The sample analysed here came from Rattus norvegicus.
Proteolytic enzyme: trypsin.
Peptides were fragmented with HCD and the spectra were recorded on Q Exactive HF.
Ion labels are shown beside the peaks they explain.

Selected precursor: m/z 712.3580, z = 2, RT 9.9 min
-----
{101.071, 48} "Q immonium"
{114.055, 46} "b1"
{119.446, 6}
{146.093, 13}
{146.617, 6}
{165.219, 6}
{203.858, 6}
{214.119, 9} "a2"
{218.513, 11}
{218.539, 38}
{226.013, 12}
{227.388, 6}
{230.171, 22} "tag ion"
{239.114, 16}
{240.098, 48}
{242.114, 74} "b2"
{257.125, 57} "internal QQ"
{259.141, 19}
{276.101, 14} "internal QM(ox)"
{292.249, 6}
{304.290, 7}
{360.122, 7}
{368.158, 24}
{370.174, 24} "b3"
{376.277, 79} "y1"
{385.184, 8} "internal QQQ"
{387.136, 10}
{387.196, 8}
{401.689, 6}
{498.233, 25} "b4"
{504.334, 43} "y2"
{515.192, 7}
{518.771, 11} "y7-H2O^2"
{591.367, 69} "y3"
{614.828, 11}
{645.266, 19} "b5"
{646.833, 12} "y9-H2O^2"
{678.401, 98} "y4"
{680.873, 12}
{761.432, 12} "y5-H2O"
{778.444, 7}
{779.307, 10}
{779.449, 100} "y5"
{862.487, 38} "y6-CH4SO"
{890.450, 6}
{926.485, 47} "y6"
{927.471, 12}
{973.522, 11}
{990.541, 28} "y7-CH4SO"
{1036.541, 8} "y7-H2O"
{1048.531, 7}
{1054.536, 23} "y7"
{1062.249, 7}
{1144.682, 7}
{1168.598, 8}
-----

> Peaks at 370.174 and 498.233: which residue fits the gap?
Taking the difference yields 128.059, in agreement with glutamine (Q), residue mass 128.059.

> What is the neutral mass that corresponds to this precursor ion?
Result 1422.701 Da; calc: (m/z − 1.00728) × 2.

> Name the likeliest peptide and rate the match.
(ac)-AQQQM(ox)TSSQK(tmt)
Certainty: 99%
Other possibilities: none

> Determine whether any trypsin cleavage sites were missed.
No, none.

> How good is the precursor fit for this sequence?
Error +2.7 ppm vs. calculated m/z 712.3561.